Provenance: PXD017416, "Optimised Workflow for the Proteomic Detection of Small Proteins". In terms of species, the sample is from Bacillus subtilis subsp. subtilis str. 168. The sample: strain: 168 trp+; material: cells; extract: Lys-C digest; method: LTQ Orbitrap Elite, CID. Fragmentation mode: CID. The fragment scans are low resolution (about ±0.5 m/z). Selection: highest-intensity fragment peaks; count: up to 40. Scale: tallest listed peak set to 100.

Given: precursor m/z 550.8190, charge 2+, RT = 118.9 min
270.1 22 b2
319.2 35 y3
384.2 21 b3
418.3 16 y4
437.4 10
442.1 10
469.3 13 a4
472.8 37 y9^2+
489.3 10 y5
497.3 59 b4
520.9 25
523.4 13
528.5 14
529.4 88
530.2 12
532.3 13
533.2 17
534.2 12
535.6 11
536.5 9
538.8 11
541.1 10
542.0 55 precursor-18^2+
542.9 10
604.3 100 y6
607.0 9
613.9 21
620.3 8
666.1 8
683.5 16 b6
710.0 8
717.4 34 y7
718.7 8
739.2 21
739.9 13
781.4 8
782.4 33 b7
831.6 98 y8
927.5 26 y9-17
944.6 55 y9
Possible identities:
* (carb)-LINIDAVTAK: 85%
Modified residues: carbamylation on the N-terminus
Molecular formula: C48H85N13O16
Monoisotopic mass: 1099.6237 Da
Precursor mass error: -0.3 ppm
Cleavages seen: 7 of 9
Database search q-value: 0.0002
Order not shown by the fragments: T8-K10